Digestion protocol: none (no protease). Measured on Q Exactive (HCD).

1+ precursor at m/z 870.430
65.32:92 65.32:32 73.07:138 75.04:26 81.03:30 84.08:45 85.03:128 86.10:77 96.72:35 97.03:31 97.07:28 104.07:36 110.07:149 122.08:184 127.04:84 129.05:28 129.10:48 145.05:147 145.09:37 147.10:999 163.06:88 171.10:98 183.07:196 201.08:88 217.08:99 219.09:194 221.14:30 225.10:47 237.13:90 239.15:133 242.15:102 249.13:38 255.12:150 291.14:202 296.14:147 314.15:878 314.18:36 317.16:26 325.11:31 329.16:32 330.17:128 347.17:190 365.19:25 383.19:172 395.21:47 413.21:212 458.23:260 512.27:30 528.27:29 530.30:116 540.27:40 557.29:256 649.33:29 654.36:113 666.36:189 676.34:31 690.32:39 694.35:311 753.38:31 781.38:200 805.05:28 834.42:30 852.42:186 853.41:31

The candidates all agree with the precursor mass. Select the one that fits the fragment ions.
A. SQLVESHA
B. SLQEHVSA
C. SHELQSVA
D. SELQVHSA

D, i.e. SELQVHSA. b and y ions that find a matching peak: 3 for A, 4 for B, 2 for C and 9 for D.

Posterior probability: 0.99
Assignments:
* 86.10 = immonium L/I
* 110.07 = immonium H
* 217.08 = b2
* 296.14 = y3-H2O
* 314.15 = y3
* 330.17 = b3
* 365.19 = int(QVH)
* 395.21 = y4-H2O
* 413.21 = y4
* 458.23 = b4
* 540.27 = b5-NH3
* 557.29 = b5
* 654.36 = y6
* 666.36 = a6
* 676.34 = b6-H2O
* 694.35 = b6
* 781.38 = b7
* 852.42 = p-H2O